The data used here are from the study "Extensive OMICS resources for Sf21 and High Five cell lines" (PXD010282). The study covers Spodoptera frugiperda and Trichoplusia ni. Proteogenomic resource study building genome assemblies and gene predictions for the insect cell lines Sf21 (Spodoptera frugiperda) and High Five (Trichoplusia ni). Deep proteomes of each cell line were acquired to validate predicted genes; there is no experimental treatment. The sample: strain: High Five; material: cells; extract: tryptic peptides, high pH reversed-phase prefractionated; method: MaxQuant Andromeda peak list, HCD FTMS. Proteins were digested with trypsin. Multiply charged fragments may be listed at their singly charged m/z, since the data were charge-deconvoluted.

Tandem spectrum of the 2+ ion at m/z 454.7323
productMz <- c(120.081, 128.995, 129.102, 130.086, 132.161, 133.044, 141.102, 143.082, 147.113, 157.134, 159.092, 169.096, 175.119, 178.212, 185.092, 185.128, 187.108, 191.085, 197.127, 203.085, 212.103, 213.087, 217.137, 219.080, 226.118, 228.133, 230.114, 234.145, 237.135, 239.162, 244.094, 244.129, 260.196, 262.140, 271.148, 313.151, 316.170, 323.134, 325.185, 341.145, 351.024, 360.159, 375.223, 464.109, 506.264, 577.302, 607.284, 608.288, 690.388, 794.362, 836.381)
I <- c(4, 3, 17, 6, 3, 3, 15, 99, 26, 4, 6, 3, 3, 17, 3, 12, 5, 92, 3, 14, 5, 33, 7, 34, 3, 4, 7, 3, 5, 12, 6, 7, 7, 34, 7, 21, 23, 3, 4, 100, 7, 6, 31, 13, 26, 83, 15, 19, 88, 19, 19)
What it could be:
1) SMIAMLDK	0.99
Modifications: none
Molecular formula: C38H69N9O12S2
Calculated mass: 907.4507 Da
Mass error: -0.7 ppm
Explained intensity: 51%
Bonds covered: 6 of 7
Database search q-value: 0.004
Protein match: Calpain-A-like isoform X1 (LOC113505203, A0A7E5WS40)
Residues: 843-850
Organism: Trichoplusia ni
Order taken from the database: S1-M2
Fragment matches: y1-18 (129.10) | y1-17 (130.09) | y1 (147.11) | internal IA-28 (157.13) | internal IA (185.13) | a2 (191.09) | internal AM (203.09) | b2 (219.08) | y2-18 (244.13) | y2 (262.14) | internal MIA (316.17) | internal MLD (360.16) | y3 (375.22) | y4 (506.26) | y5 (577.30) | y6 (690.39)